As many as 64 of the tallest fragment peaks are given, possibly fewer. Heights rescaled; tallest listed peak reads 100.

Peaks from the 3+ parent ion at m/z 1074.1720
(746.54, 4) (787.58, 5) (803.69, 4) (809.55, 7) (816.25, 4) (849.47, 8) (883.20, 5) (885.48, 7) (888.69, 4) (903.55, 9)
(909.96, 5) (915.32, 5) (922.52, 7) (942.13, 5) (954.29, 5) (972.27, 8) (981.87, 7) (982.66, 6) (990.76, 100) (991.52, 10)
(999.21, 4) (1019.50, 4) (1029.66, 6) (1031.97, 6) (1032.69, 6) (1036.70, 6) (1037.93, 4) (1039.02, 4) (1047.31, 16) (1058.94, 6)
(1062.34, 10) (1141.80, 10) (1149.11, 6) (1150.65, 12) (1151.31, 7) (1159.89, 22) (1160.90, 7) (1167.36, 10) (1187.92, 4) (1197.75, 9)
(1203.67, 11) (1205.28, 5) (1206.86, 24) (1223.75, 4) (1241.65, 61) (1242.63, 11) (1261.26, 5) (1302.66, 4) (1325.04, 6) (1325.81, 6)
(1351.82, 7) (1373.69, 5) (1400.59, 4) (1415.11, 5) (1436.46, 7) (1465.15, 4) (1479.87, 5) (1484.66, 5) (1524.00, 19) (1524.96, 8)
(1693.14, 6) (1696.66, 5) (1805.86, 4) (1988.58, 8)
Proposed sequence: VELTEEDSPQLPSVSDESELNLSDGEFVR, 90%
Mods: none | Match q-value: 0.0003 | Taxon: Butyrivibrio fibrisolvens | Precursor neutral mass: 3219.494 Da
Peak labels:
809.55: y7
885.48: b8-H2O
903.55: b8
922.52: y8
942.13: y17 2+
972.27: b18 2+
990.76: y18 2+
1047.31: y19 2+
1159.89: y21 2+
1197.75: b22-H2O 2+
1206.86: b22 2+
1223.75: b11-H2O
1241.65: b11
1242.63: b11 13C
1524.00: b28 2+

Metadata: Digest: trypsin. The experiment used CID for fragmentation. Fragment masses are of low resolution, good to about 0.5 m/z.